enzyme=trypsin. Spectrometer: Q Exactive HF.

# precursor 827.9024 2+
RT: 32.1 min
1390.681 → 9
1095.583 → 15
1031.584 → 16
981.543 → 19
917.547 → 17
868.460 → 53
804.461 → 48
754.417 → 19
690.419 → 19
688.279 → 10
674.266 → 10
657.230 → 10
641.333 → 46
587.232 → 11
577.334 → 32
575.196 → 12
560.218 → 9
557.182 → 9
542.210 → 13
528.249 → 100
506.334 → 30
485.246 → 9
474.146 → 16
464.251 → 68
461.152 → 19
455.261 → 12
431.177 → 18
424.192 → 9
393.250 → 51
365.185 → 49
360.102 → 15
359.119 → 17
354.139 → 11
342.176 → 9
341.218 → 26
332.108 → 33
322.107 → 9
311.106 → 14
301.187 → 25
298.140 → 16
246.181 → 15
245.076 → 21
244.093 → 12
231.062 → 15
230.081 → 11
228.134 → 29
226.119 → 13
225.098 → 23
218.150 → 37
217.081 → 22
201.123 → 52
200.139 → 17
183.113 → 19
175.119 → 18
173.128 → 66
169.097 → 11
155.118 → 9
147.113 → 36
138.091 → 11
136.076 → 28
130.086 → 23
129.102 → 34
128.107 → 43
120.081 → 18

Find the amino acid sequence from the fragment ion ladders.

At charge 2+, a precursor m/z of 827.9024 gives a neutral mass of 1653.790 Da.

y series, reading in from the C-terminus, initial value water plus a proton (19.018):
y1 147.113: +128.095 = K
y2 218.150: +71.037 = A
y3 365.185: +147.035 = M(+15.99)
y4 528.249: +163.064 = Y
y5 641.333: +113.084 = L/I
y6 754.417: +113.084 = L/I
y7 868.460: +114.043 = N
y8 981.543: +113.083 = L/I
y9 1095.583: +114.040 = N
From the last y ion to the whole peptide (MH+): 559.21 = a gap, left open

b ladder (N-terminus first), start = proton (1.007):
b2 201.123: +200.116 = a gap that may be L/I + S, or T + V (this step gives no order)
b4 431.177: +230.054 = tentatively D + D
b5 560.218: +129.041 = E
b6 674.266: +114.048 = N

These singly charged ions give only part of the sequence: [gap 200.116][gap 230.054]ENLNLLYM[Oxidation]AK. Each L may be isoleucine.

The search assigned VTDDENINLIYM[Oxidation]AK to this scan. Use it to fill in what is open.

200.116: VT, 200.116 by calculation
230.054: DD, 230.054 by calculation
Peptide mass: 1653.792 Da (calculated).

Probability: 99%
Ion assignments: y1-H2O at 129.10, y1-NH3 at 130.09, imm(Y) at 136.08, y1 at 147.11, a2 at 173.13, b2-H2O at 183.11, y2-H2O at 200.14, b2 at 201.12, internal TD at 217.08, y2 at 218.15, internal NI at 228.13, internal DD at 231.06, internal EN at 244.09, internal DE at 245.08, b3-H2O at 298.14, y3-CH4SO at 301.19, internal YM[Oxidation] at 311.11, internal TDD at 332.11, internal INL at 341.22, internal NIN at 342.18, internal DEN at 359.12, internal DDE at 360.10, y3 at 365.19, internal IYM[Oxidation] at 424.19, b4 at 431.18, internal NINL at 455.26, internal TDDE at 461.15, y4-CH4SO at 464.25, internal DDEN at 474.15, y4 at 528.25, b5-H2O at 542.21, b5 at 560.22, y5-CH4SO at 577.33, y5 at 641.33, b6-NH3 at 657.23, b6 at 674.27, y6-CH4SO at 690.42, y6 at 754.42, y7-CH4SO at 804.46, y7 at 868.46, y8-CH4SO at 917.55, y8 at 981.54, y9-CH4SO at 1031.58, y9 at 1095.58, y12-CH4SO at 1390.68